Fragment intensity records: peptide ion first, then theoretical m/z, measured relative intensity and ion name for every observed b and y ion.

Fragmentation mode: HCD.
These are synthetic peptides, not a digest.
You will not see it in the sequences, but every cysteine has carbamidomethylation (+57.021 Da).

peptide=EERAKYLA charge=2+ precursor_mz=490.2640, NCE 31
203.139(49) = y2
389.198(57) = b6^2
415.194(10) = b3
425.743(10) = y7^2
445.740(79) = b7^2
486.231(7) = b4
614.326(100) = b5
777.389(85) = b6

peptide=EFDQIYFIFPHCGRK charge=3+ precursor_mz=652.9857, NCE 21
147.113(1) = y1
277.118(4) = b2
329.166(2) = y5^2
377.693(6) = y6^2
451.227(20) = y7^2
507.769(10) = y8^2
581.303(34) = y9^2
633.288(2) = b5
662.835(100) = y10^2
719.377(34) = y11^2
754.378(4) = y6
783.406(11) = y12^2
840.919(27) = y13^2

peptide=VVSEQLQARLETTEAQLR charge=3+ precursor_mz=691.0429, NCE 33
175.119(4) = y1
199.144(12) = b2
286.176(2) = b3
487.299(5) = y4
608.836(3) = y10^2
616.341(2) = y5
644.354(5) = y11^2
708.384(9) = y12^2
717.389(2) = y6
764.926(13) = y13^2
818.437(4) = y7
828.955(17) = y14^2
893.476(10) = y15^2
936.992(100) = y16^2
947.479(2) = y8
986.527(10) = y17^2
1060.563(2) = y9